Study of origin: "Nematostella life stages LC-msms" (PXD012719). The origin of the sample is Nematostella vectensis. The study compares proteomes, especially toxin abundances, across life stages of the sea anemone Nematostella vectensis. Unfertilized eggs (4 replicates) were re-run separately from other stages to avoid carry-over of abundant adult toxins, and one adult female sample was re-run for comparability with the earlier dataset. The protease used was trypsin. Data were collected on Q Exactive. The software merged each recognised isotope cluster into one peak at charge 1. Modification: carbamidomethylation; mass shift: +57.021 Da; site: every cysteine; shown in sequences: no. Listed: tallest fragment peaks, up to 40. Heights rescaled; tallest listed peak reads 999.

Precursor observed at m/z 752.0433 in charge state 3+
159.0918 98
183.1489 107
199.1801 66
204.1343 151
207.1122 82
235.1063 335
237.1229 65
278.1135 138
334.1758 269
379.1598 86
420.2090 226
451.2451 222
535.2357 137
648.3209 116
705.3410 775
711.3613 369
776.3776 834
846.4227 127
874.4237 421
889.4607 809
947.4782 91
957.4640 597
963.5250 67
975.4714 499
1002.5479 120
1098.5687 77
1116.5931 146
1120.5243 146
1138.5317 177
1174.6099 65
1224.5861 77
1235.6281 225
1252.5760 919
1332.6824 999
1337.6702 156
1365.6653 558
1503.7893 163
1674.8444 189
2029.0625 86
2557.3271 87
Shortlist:
1. RFFPYYTYNILAGLDSEGK | 99%
Chemical formula: C107H152N24O30; Monoisotopic mass: 2253.1106 Da; Cleavages seen: 13 of 18; From protein: Proteasome subunit beta (NEMVEDRAFT_v1g191787, A7SNR2); Location: 116-134; Organism: Nematostella vectensis
Peak assignments: 204.13: y2 | 278.11: int(YN) | 379.16: int(TYN) | 420.21: y4 | 451.25: b3 | 535.24: y5 | 648.32: y6 | 705.34: y7 | 711.36: b5 | 776.38: y8 | 874.42: b6 | 889.46: y9 | 947.48: a7 | 957.46: b7-18 | 975.47: b7 | 1002.55: y10 | 1098.57: y11-18 | 1116.59: y11 | 1120.52: b8-18 | 1138.53: b8 | 1224.59: a9 | 1252.58: b9 | 1337.67: a10 | 1365.67: b10